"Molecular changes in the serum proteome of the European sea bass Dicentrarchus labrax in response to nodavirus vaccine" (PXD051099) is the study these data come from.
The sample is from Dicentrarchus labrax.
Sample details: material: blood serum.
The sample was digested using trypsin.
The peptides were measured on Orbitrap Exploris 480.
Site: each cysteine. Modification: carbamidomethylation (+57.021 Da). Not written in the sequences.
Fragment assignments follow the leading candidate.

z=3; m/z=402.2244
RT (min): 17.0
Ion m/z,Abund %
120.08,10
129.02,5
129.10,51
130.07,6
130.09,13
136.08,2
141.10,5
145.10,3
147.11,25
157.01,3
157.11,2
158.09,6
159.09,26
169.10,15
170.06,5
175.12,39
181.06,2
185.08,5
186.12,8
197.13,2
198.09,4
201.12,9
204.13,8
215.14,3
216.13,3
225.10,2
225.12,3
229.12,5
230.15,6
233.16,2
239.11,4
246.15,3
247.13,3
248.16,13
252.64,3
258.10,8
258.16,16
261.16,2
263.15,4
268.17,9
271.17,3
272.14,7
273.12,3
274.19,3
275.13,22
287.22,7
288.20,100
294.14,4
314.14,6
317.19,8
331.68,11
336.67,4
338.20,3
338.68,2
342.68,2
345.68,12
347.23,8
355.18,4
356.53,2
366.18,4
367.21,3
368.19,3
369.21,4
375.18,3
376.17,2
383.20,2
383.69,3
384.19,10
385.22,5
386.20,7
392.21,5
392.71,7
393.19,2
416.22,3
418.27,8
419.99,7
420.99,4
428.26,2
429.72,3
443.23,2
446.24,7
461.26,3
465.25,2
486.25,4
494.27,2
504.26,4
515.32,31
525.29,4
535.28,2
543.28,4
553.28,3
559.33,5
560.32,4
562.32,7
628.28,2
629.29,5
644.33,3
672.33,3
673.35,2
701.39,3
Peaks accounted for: 147.11: y1, 248.16: y2, 347.23: y3, 418.27: y4, 515.32: y5, 258.16: y5++, 701.39: y6, 275.13: b2, 376.17: b3, 504.26: b4, 252.64: b4++, 345.68: b5++, 429.72: b7++, 129.10: y1-H2O, 130.09: y1-NH3, 230.15: y2-H2O, 201.12: y4-NH3++, 342.68: y6-NH3++, 525.29: y9-H2O++, 486.25: b4-H2O, 672.33: b5-H2O, 336.67: b5-H2O++, 247.13: a2, 268.17: internal-PAV, 355.18: internal-WPA, 367.21: internal-HTK, 369.21: internal-PAVT, 159.09: W immonium
Proposed peptide: HHTKWPAVTK [very high]
Modified residues: none | Molecular formula: C56H85N17O13 | Theoretical neutral mass: 1203.6513 Da | Error: +0.1 ppm | Backbone bonds with an ion: 8 of 9 | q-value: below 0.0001 | Source protein: trypsin (cfi, A0A8C4H1E1) | Protein positions: 639-648 | Neutral mass: 1203.651 Da